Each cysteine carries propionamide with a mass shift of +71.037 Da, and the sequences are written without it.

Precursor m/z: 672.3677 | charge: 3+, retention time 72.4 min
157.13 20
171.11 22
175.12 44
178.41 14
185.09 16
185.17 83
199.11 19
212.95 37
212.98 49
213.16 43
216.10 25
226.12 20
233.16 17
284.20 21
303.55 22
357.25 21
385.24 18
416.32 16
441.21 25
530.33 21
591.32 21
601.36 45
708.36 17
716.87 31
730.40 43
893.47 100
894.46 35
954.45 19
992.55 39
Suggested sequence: LVATPTPGASQVYEALLQ(+0.98)R
Conf.: 95%
Modifications: deamidation on Q18; Calculated monoisotopic mass: 2014.0735 Da; Mass error: +3.8 ppm; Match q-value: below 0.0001; From protein: Xylulose kinase (XYLB, A0ABI0NLG3)
Ions assigned:
171.11 → internal-VA
175.12 → y1
185.17 → a2
199.11 → internal-TP
213.16 → b2
216.10 → internal-SQ
226.12 → internal-PGA
284.20 → b3
357.25 → a4
385.24 → b4
441.21 → internal-PGASQ
530.33 → y4
601.36 → y5
708.36 → y13-NH3^2
716.87 → y13^2
730.40 → y6
893.47 → y7

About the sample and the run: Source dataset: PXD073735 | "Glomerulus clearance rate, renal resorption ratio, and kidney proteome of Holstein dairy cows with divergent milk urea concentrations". Taxon: Bos taurus. Experimental condition: strain: German Holstein; material: kidney cortex and medulla; medium: total mixed ration, 15% crude protein. Enzyme: trypsin. Analysis was carried out on Q Exactive HF.